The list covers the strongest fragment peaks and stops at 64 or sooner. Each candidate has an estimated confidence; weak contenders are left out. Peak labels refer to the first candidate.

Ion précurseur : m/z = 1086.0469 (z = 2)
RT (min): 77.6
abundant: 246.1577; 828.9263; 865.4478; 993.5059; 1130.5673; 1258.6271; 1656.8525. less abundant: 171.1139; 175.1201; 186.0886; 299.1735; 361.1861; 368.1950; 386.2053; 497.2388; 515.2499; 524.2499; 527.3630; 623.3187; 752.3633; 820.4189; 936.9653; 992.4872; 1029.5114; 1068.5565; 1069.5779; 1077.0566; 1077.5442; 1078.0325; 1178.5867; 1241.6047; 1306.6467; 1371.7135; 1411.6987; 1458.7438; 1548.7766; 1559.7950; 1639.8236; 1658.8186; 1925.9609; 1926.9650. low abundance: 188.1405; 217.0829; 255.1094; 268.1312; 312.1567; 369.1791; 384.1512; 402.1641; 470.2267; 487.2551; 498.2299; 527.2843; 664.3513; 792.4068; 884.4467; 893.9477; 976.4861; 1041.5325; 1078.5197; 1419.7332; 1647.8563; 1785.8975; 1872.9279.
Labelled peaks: y1+ at 175.1201, y2+ at 246.1577, y3+ at 361.1861, y4+ at 524.2499, y5+ at 623.3187, y6+ at 752.3633, y7+ at 865.4478, y8+ at 993.5059, y9+ at 1130.5673, y10+ at 1258.6271, y11+ at 1371.7135, y12+ at 1458.7438, y13+ at 1559.7950, y14+ at 1656.8525, y14++ at 828.9263, y15+ at 1785.8975, y16+ at 1872.9279, y16++ at 936.9653, y18++ at 1029.5114, b2+ at 171.1139, b3+ at 299.1735, b4+ at 386.2053, b5+ at 515.2499, b10+ at 1041.5325, b11+ at 1178.5867, b12+ at 1306.6467, b13+ at 1419.7332, b14+ at 1548.7766, b15+ at 1647.8563, y8-NH3+ at 976.4861, y10-NH3+ at 1241.6047, y14-NH3+ at 1639.8236, y14-NH3++ at 820.4189, y15-H2O++ at 884.4467, y17-NH3++ at 992.4872, b4-H2O+ at 368.1950, b4-NH3+ at 369.1791, b5-H2O+ at 497.2388, a5+ at 487.2551, prec-NH3++ at 1077.5442, internal GQ at 186.0886, internal SE at 217.0829, internal GQSE at 402.1641, internal PTSLQ at 527.2843
Proposed peptides: {"LGQSEPTSLQHQLEVYDAR": 0.99}
PTMs: none
Mass error: +6.3 ppm
Matched intensity: 81%
Organism: Bombyx mori

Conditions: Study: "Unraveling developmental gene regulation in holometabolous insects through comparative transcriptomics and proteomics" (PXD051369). This sample is of Bombyx mori origin. The sample: material: whole animal; time: egg, freshly laid (white); stage: egg. Proteins were cut into peptides with trypsin. Instrument and fragmentation method: Orbitrap Exploris 480, HCD.